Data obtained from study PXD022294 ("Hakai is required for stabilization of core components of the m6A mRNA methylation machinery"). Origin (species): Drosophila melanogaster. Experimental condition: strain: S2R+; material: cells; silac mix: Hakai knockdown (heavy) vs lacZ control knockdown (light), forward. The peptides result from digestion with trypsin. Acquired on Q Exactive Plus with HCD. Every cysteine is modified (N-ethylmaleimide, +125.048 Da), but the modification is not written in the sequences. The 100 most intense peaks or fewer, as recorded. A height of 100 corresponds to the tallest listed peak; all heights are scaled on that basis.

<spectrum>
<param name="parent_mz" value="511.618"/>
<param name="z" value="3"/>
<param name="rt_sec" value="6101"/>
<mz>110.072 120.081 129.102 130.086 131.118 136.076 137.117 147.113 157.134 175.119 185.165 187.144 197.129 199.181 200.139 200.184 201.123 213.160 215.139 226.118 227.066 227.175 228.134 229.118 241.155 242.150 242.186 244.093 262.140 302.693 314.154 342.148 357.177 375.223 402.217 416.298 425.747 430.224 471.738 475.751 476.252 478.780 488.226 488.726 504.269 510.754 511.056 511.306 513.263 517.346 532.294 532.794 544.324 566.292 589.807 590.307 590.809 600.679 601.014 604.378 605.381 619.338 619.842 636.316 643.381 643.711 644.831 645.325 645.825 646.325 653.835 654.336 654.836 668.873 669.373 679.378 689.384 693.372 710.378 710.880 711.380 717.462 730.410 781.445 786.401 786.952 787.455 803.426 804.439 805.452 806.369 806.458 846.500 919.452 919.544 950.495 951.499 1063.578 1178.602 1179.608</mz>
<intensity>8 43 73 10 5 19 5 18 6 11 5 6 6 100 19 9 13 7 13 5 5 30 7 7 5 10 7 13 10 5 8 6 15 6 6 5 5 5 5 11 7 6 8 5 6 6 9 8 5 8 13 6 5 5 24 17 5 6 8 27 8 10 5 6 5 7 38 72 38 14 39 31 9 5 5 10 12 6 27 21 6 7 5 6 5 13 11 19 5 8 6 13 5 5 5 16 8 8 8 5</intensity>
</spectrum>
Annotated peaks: {"120.081": "Imm-F", "129.102": "y(1)-H2O", "130.086": "y(1)-NH3", "147.113": "y(1)", "199.181": "a(2)", "200.184": "a(2)+i", "201.123": "int. DL-CO", "227.175": "b(2)", "229.118": "int. DL", "242.150": "int. LQ", "244.093": "int. QD", "262.140": "y(2)", "357.177": "int. LQD", "375.223": "y(3)", "402.217": "y(7)²⁺", "475.751": "y(8)²⁺", "476.252": "y(8)²⁺+i", "504.269": "y(4)", "532.294": "y(9)²⁺", "532.794": "y(9)²⁺+i", "589.807": "y(10)²⁺", "590.307": "y(10)²⁺+i", "590.809": "y(10)²⁺+2i", "644.831": "y(11)-H2O²⁺", "645.325": "y(11)-NH3²⁺", "645.825": "y(11)-NH3²⁺+i", "646.325": "y(11)-NH3²⁺+2i", "653.835": "y(11)²⁺", "654.336": "y(11)²⁺+i", "654.836": "y(11)²⁺+2i", "689.384": "y(6)", "710.378": "y(12)²⁺", "710.880": "y(12)²⁺+i", "711.380": "y(12)²⁺+2i", "730.410": "b(6)", "786.401": "y(7)-NH3", "803.426": "y(7)", "950.495": "y(8)", "951.499": "y(8)+i", "1063.578": "y(9)", "1178.602": "y(10)", "1179.608": "y(10)+i"}
Interpretation: LLQDLFNGKELN[+0.9840]K
Confidence: secure, 99%
Could also be: none found
PTMs: deamidation on N12
Intensity explained: 66%
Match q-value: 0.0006
Species: Drosophila melanogaster
Neutral mass: 1531.832 Da
Residues the ladder does not order: G8-K9